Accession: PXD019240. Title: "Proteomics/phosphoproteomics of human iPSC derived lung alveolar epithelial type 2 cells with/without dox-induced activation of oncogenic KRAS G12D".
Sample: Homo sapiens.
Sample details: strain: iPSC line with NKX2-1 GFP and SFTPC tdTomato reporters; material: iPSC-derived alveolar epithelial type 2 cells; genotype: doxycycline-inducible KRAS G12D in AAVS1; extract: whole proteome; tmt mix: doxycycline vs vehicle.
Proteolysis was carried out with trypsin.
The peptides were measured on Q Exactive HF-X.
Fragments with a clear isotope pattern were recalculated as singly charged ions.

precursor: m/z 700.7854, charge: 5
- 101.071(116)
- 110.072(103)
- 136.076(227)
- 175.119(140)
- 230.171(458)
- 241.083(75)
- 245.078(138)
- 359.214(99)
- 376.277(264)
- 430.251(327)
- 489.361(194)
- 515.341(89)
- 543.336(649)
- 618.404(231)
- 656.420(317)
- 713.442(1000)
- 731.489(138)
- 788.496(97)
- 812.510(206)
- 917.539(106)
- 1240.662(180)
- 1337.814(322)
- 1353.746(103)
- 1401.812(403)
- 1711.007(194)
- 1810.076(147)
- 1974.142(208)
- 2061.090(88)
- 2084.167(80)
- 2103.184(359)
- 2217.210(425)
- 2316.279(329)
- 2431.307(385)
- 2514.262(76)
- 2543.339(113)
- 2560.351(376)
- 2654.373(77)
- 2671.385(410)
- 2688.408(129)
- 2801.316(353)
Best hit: [TMT6plex]-EALLGVQEDVDEYVK[TMT6plex]LGHEEQQK[TMT6plex]R 0.99
PTMs: a TMT 6/10/11-plex tag on the N-terminus, a TMT 6/10/11-plex tag on K15 and a TMT 6/10/11-plex tag on K23; Calculated mass: 3498.8927 Da; Intensity explained: 71%; Bond coverage: 17 of 23; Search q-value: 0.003; Taxon: Homo sapiens; Neutral mass: 3498.891 Da; Order not fixed by the main ion series: D11-Y13, G17-E19, Q21-K23
Explained peaks:
ion	m/z
b(5)	713.44
b(3)	543.34
intact tag	230.17
y(14)	2217.21
y(18)-NH3	2671.39
y(16)	2431.31
y(17)	2560.35
y(15)	2316.28
b(2)	430.25
b(4)	656.42
imm(Y)	136.08
b(6)	812.51
y(10)	1711.01
y(8)	1240.66
y(11)	1810.08
y(1)	175.12
int ED	245.08
y(18)	2688.41
imm(Q)	101.07
y(17)-NH3	2543.34
y(5)	917.54
y(9)	1353.75
imm(H)	110.07
b(1)	359.21
y(4)	788.50
a(3)	515.34
y(13)-H2O	2084.17